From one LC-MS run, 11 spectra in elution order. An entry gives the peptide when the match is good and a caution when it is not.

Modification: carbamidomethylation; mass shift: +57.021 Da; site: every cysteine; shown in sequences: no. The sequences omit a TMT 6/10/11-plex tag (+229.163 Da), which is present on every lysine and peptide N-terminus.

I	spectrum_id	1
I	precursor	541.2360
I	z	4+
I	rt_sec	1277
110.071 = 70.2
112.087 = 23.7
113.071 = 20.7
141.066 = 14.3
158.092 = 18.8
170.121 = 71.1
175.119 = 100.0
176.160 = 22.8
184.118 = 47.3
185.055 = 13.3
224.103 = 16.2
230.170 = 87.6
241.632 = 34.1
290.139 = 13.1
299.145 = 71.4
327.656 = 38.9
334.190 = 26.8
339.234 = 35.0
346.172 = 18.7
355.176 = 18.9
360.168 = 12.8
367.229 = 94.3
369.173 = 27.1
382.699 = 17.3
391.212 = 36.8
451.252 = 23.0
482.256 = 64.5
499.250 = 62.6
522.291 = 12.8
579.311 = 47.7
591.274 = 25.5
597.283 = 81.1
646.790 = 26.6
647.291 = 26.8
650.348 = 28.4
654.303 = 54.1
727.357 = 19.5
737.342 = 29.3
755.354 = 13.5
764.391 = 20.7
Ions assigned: imm(H) at 110.071 | imm(R-17) at 112.087 | y1-17 at 158.092 | y1 at 175.119 | b1^2+ at 184.118 | cleaved tag at 230.170 | b2^2+ at 241.632 | b3-18^2+ at 290.139 | b3^2+ at 299.145 | b4^2+ at 327.656 | y6^2+ at 334.190 | a1 at 339.234 | b1 at 367.229 | b5-18^2+ at 369.173 | y7-17^2+ at 382.699 | y7^2+ at 391.212 | y3-17 at 451.252 | b2 at 482.256 | y9^2+ at 499.250 | y4-17 at 522.291 | y5-17 at 579.311 | y11-98^2+ at 591.274 | b3 at 597.283 | y6-17 at 650.348 | b4 at 654.303 | a5 at 727.357 | b5-18 at 737.342 | b5 at 755.354 | y7-17 at 764.391
Sequences that fit:
1) HDDGTQS[+79.9663]DSENAGAHRR: highly likely, 90%
2) HDDGTQSDS[+79.9663]ENAGAHRR: less likely, 5%
Same sequence; the site is what is uncertain.
Monoisotopic mass: 2160.9137 Da
Precursor error: +0.6 ppm
Cleavages seen: 9 of 16
Source protein: Centrosomal protein of 170 kDa (CEP170, Q5SW79)
Protein positions: 373-389
Neutral mass: 2160.915 Da

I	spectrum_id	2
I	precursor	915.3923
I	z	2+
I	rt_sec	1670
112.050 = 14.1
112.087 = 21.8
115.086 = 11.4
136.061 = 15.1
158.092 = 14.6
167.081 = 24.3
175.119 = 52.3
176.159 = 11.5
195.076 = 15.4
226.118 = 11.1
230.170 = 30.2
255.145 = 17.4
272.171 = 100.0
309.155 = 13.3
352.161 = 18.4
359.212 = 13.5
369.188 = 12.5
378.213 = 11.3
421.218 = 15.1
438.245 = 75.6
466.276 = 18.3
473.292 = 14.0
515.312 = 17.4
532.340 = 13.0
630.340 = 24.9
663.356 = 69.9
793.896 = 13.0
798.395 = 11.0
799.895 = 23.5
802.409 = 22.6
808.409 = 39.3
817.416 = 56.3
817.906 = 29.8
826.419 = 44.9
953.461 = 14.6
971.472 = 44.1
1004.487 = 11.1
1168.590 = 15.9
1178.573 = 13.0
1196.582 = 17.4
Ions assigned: imm(R-17) at 112.087 | y1-17 at 158.092 | y1 at 175.119 | int(PQ) at 226.118 | cleaved tag at 230.170 | y2-17 at 255.145 | y2 at 272.171 | b1 at 359.212 | y4-98 at 438.245 | b2 at 515.312 | b3 at 630.340 | y6-98 at 663.356 | b5-17 at 798.395 | b7-98 at 971.472 | b9-98 at 1196.582
Sequences that fit:
1) ERDGQSS[+79.9663]PQPS[+79.9663]PR: highly likely, 95%
Monoisotopic mass: 1828.7709 Da
Precursor error: -0.5 ppm
Cleavages seen: 5 of 12
Source protein: F-actin-uncapping protein LRRC16A (CARMIL1, Q5VZK9)
Protein positions: 1309-1321
Neutral mass: 1828.770 Da

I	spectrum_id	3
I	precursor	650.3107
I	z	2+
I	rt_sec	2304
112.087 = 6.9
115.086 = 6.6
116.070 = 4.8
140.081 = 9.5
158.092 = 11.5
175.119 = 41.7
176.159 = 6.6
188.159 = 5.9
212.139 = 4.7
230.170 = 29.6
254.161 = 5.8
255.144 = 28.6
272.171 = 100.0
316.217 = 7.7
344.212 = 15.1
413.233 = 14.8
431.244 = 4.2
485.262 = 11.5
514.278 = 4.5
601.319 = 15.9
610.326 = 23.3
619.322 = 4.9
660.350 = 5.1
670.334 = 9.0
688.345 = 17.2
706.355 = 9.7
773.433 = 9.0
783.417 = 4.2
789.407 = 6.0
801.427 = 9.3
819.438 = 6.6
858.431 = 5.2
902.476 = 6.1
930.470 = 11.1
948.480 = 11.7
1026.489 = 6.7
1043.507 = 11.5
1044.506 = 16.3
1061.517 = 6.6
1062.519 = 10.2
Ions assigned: imm(R-17) at 112.087 | y1-17 at 158.092 | y1 at 175.119 | cleaved tag at 230.170 | y2-18 at 254.161 | y2-17 at 255.144 | y2 at 272.171 | a1 at 316.217 | b1 at 344.212 | b2-98 at 413.233 | b3-98 at 514.278 | b5-98 at 688.345 | y7 at 789.407 | b6-98 at 801.427 | y8-98 at 858.431 | b7-98 at 930.470
Sequences that fit:
1) NS[+79.9663]TSSIEPR: about even, 45%
2) NSTSS[+79.9663]IEPR: about even, 40%
3) NSTS[+79.9663]SIEPR: less likely, 5%
4) NST[+79.9663]SSIEPR: less likely, 5%
Same sequence; the site is what is uncertain.
Neutral mass: 1298.607 Da

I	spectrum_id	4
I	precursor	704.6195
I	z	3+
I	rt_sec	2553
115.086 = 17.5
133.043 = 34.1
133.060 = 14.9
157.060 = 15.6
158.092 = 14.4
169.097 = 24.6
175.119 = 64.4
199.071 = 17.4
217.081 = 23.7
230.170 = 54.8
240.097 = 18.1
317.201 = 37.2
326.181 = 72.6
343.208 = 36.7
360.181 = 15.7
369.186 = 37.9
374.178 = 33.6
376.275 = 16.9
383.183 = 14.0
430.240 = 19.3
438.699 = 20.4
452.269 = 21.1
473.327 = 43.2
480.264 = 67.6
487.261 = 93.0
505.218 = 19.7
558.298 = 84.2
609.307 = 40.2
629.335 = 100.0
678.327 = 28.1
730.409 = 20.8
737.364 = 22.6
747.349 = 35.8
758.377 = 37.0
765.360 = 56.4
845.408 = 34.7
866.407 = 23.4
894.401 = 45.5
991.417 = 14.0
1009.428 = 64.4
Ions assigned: imm(C(cam)) at 133.043 | y1-17 at 158.092 | int(PA) at 169.097 | y1 at 175.119 | int(SE-18) at 199.071 | int(SE) at 217.081 | cleaved tag at 230.170 | b1 at 317.201 | y3-17 at 326.181 | y3 at 343.208 | y4 at 430.240 | a2 at 452.269 | b2 at 480.264 | y5 at 487.261 | y6 at 558.298 | b3 at 609.307 | y7 at 629.335 | b4-98 at 678.327 | y8 at 758.377 | b5-98 at 765.360 | y9 at 845.408 | b6-98 at 894.401 | b7-98 at 1009.428
Sequences that fit:
1) SYES[+79.9663]SEDCSEAAGSPAR: about even, 60%
2) SYESS[+79.9663]EDCSEAAGSPAR: less likely, 35%
Same sequence; the site is what is uncertain.
Source protein: RNA demethylase ALKBH5 (ALKBH5, Q6P6C2)
Protein positions: 371-387
Neutral mass: 2110.837 Da

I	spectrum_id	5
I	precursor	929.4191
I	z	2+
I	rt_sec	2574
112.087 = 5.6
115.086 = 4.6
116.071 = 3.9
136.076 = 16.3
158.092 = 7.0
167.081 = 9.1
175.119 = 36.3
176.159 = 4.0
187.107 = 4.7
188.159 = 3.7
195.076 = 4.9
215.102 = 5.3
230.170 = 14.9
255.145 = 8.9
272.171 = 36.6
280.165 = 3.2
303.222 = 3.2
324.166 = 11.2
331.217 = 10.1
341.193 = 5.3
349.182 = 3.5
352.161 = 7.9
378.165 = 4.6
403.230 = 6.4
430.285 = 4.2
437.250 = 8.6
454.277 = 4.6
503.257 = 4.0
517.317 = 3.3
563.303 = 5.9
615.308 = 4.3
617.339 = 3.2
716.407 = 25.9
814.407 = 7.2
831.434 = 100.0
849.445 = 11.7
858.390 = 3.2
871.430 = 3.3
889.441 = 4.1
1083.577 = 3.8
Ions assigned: imm(R-17) at 112.087 | y1-17 at 158.092 | y1 at 175.119 | cleaved tag at 230.170 | a1 at 303.222 | b1 at 331.217 | b2 at 430.285 | y4 at 503.257 | b3 at 517.317 | y7 at 858.390
Sequences that fit:
1) TVSTS[+79.9663]SQPEENVDR: less likely, 35%
2) TVST[+79.9663]SSQPEENVDR: less likely, 30%
3) TVSTSS[+79.9663]QPEENVDR: less likely, 25%
Same sequence; the site is what is uncertain.
Source protein: Tyrosine-protein kinase ABL2 (ABL2, P42684)
Protein positions: 815-828
Neutral mass: 1856.824 Da

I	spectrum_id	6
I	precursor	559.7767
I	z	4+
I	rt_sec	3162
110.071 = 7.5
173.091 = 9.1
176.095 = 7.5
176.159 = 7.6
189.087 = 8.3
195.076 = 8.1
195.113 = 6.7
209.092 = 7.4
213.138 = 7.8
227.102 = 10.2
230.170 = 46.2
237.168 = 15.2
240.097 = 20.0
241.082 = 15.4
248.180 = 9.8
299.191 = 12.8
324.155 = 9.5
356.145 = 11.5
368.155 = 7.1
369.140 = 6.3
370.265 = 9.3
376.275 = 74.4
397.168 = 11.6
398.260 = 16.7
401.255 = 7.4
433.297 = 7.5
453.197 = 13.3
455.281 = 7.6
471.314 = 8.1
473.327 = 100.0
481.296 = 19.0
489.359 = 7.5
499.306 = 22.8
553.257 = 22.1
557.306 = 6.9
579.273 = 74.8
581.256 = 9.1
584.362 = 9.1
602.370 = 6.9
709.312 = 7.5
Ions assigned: int(PP) at 195.113 | int(PE-18) at 209.092 | int(PE) at 227.102 | cleaved tag at 230.170 | y2^2+ at 237.168 | int(PPE) at 324.155 | int(PEE) at 356.145 | y1 at 376.275 | b1 at 397.168 | b2-98 at 398.260 | int(PPEE) at 453.197 | y2 at 473.327 | b3-98 at 499.306 | b3-18 at 579.273 | int(PPEEQ) at 581.256 | y3-18 at 584.362 | y3 at 602.370 | int(PPEEQQ) at 709.312
Sequences that fit:
1) S[+79.9663]VTPPEEQQEAEEPK: highly likely, 90%
Monoisotopic mass: 2235.0714 Da
Precursor error: +2.8 ppm
Cleavages seen: 4 of 14
Source protein: M-phase inducer phosphatase 2 (CDC25B, P30305)
Protein positions: 353-367
Neutral mass: 2235.078 Da

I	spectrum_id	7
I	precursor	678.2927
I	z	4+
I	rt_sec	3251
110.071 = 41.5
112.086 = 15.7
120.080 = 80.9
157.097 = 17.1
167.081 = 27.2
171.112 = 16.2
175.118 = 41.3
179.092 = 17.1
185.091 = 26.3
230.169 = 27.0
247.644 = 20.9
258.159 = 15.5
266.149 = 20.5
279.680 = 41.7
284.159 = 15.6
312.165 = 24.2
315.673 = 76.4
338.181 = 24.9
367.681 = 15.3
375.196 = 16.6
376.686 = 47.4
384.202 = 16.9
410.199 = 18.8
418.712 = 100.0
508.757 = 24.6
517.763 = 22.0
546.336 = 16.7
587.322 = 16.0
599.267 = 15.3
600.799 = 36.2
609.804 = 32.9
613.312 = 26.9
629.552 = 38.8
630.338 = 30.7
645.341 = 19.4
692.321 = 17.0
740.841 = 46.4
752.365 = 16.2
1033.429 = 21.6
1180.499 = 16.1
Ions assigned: imm(H) at 110.071 | imm(R-17) at 112.086 | imm(F) at 120.080 | int(PS-28) at 157.097 | int(PS-18) at 167.081 | y1 at 175.118 | int(PS) at 185.091 | cleaved tag at 230.169 | y3^2+ at 247.644 | b2^2+ at 258.159 | int(PSV-18) at 266.149 | int(PSV) at 284.159 | y4^2+ at 312.165 | b3^2+ at 315.673 | y2 at 338.181 | y5-18^2+ at 367.681 | b4-18^2+ at 375.196 | y5^2+ at 376.686 | b4^2+ at 384.202 | b5-98^2+ at 418.712 | b7-98^2+ at 517.763 | y9-98^2+ at 599.267 | b9-98^2+ at 609.804 | b3-17 at 613.312 | b3 at 630.338 | y11-98^2+ at 692.321 | y12-98^2+ at 740.841 | y5 at 752.365
Sequences that fit:
1) ERDHS[+79.9663]PTPSVFNS[+79.9663]DEERYR: highly likely, 85%
2) ERDHSPT[+79.9663]PSVFNS[+79.9663]DEERYR: less likely, 10%
Same sequence; the site is what is uncertain.
Monoisotopic mass: 2709.1424 Da
Precursor error: -0.3 ppm
Cleavages seen: 8 of 18
Source protein: Pre-mRNA 3'-end-processing factor FIP1 (FIP1L1, Q6UN15)
Protein positions: 488-506
Neutral mass: 2709.142 Da

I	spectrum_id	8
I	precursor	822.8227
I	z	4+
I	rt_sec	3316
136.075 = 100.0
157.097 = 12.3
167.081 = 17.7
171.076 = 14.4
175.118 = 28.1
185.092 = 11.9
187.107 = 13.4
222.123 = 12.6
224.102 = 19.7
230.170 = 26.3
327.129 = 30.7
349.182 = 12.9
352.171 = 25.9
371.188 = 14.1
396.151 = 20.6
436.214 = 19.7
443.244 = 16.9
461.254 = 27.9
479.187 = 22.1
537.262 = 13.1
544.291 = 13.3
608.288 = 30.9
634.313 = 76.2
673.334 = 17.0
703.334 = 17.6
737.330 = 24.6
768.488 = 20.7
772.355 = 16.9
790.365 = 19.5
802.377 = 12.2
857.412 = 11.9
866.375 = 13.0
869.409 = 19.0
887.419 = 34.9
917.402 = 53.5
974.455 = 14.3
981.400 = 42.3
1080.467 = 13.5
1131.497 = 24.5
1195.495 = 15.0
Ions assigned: imm(Y) at 136.075 | int(SP-28) at 157.097 | int(SP-18) at 167.081 | y1 at 175.118 | int(SP) at 185.092 | cleaved tag at 230.170 | int(PGGD) at 327.129 | y3 at 349.182 | y7-98^2+ at 352.171 | y4 at 436.214 | b3-18 at 443.244 | b3 at 461.254 | y5 at 537.262 | b4-64 at 544.291 | b4 at 608.288 | y6 at 634.313 | b5-64 at 673.334 | y7-98 at 703.334 | b5 at 737.330 | y8-98 at 790.365 | b6-64 at 802.377 | b6 at 866.375 | y9-98 at 887.419 | b7-64 at 917.402 | y10-98 at 974.455 | b7 at 981.400 | b8 at 1080.467 | b9-64 at 1131.497 | b9 at 1195.495
Sequences that fit:
1) SGSM[+15.9949]EEDVDTS[+79.9663]PGGDYYTSPSS[+79.9663]PTSSSR: about even, 45%
2) SGSM[+15.9949]EEDVDTSPGGDY[+79.9663]YTSPSS[+79.9663]PTSSSR: less likely, 15%
3) SGSM[+15.9949]EEDVDTSPGGDYYT[+79.9663]SPSS[+79.9663]PTSSSR: less likely, 15%
4) SGSM[+15.9949]EEDVDTSPGGDYY[+79.9663]TSPSS[+79.9663]PTSSSR: less likely, 10%
5) other: less likely, 15%
Same sequence; the site is what is uncertain.
Source protein: Nuclear factor 1 C-type (NFIC, P08651)
Protein positions: 284-311
Neutral mass: 3287.262 Da

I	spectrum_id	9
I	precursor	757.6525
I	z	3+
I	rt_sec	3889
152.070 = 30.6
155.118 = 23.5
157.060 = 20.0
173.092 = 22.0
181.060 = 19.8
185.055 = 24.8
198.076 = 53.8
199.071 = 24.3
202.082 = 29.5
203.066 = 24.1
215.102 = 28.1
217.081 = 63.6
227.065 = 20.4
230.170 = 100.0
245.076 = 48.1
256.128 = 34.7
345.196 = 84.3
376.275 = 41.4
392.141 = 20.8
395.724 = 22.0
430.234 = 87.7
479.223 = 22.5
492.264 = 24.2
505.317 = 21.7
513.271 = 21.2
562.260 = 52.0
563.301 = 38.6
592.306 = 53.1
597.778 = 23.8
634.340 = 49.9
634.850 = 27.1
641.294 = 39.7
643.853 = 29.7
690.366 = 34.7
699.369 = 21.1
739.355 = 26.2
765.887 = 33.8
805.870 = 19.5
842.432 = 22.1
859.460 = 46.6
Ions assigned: y2-17 at 215.102 | cleaved tag at 230.170 | b1 at 345.196 | b5^2+ at 395.724 | b6-98^2+ at 430.234 | b6^2+ at 479.223 | b2 at 492.264 | b8-98^2+ at 562.260 | b3 at 563.301 | b9-98^2+ at 597.778 | b4 at 634.340 | b10-98^2+ at 641.294 | b13-98^2+ at 805.870 | b6-98 at 859.460
Sequences that fit:
1) DFAARS[+79.9663]PS[+79.9663]ASITDEDSNV: almost certain, 98%
Monoisotopic mass: 2269.9344 Da
Precursor error: +0.6 ppm
Cleavages seen: 6 of 17
Source protein: Liprin-beta-1 (PPFIBP1, Q86W92)
Protein positions: 994-1011
Neutral mass: 2269.936 Da

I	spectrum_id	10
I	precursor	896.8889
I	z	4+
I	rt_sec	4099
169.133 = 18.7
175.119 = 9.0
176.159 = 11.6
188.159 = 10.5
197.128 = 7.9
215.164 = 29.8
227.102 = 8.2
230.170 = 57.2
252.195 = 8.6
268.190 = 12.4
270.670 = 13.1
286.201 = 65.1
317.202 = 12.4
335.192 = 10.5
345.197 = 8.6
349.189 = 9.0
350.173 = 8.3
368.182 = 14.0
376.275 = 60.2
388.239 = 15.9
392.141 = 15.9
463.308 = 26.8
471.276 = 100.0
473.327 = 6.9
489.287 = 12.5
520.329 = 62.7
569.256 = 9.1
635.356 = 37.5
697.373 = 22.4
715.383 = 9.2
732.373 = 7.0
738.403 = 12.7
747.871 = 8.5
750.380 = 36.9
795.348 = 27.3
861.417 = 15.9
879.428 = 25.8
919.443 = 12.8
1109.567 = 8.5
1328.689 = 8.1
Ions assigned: int(PV-28) at 169.133 | int(PV) at 197.128 | int(PE) at 227.102 | cleaved tag at 230.170 | b1 at 317.202 | y1 at 376.275 | b2 at 388.239 | y2 at 463.308 | b3-98 at 471.276 | y3 at 520.329 | b3 at 569.256 | y4 at 635.356 | b5-98 at 697.373 | y5-18 at 732.373 | b12-98^2+ at 747.871 | y5 at 750.380 | b5 at 795.348 | y6-18 at 861.417 | y6 at 879.428 | b15-98^2+ at 919.443 | b9-98 at 1109.567
Sequences that fit:
1) SAT[+79.9663]PEPVTDNRDVEDM[+15.9949]ELS[+79.9663]DVEDDGSK: almost certain, 98%
Monoisotopic mass: 3583.5204 Da
Precursor error: +1.7 ppm
Cleavages seen: 10 of 26
Source protein: Regulation of nuclear pre-mRNA domain-containing protein 2 (RPRD2, Q5VT52)
Protein positions: 356-382
Neutral mass: 3583.526 Da

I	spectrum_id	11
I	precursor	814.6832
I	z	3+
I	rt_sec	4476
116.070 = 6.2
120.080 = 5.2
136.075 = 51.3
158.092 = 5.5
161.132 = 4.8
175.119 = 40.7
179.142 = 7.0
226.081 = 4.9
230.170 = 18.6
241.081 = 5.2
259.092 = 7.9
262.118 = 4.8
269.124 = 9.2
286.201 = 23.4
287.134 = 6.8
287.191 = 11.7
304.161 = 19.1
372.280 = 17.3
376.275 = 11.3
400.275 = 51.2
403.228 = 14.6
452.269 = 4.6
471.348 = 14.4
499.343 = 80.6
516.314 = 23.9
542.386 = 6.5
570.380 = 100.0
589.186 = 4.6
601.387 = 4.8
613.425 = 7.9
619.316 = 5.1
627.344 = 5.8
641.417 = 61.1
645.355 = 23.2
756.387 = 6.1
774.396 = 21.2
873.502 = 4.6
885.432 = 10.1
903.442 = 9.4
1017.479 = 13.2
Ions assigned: imm(Y) at 136.075 | y1-17 at 158.092 | y1 at 175.119 | cleaved tag at 230.170 | int(EE-18) at 241.081 | int(EE) at 259.092 | y2-17 at 287.134 | b1 at 287.191 | y2 at 304.161 | a2 at 372.280 | b2 at 400.275 | y3 at 403.228 | a3 at 471.348 | b3 at 499.343 | y4 at 516.314 | a4 at 542.386 | b4 at 570.380 | a5 at 613.425 | y5-18 at 627.344 | b5 at 641.417 | y5 at 645.355 | y6-18 at 756.387 | y6 at 774.396 | b7-98 at 873.502 | y7-18 at 885.432 | y7 at 903.442 | y8 at 1017.479
Sequences that fit:
1) GLVAAYS[+79.9663]GDS[+79.9663]DNEEELVER: highly likely, 90%
2) GLVAAY[+79.9663]S[+79.9663]GDSDNEEELVER: less likely, 5%
3) GLVAAY[+79.9663]SGDS[+79.9663]DNEEELVER: less likely, 5%
Same sequence; the site is what is uncertain.
Monoisotopic mass: 2441.0240 Da
Precursor error: +1.6 ppm
Cleavages seen: 13 of 18
Source protein: RNA-binding protein 5 (RBM5, P52756)
Protein positions: 615-633
Neutral mass: 2441.028 Da

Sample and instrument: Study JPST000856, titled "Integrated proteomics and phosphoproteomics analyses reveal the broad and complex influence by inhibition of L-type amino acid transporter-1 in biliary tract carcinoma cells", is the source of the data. The sample was prepared from Homo sapiens. Sample conditions: strain: KKU-100; material: biliary tract cancer cells; extract: IMAC phosphopeptide enrichment. Enzyme: trypsin. Spectra from Q Exactive.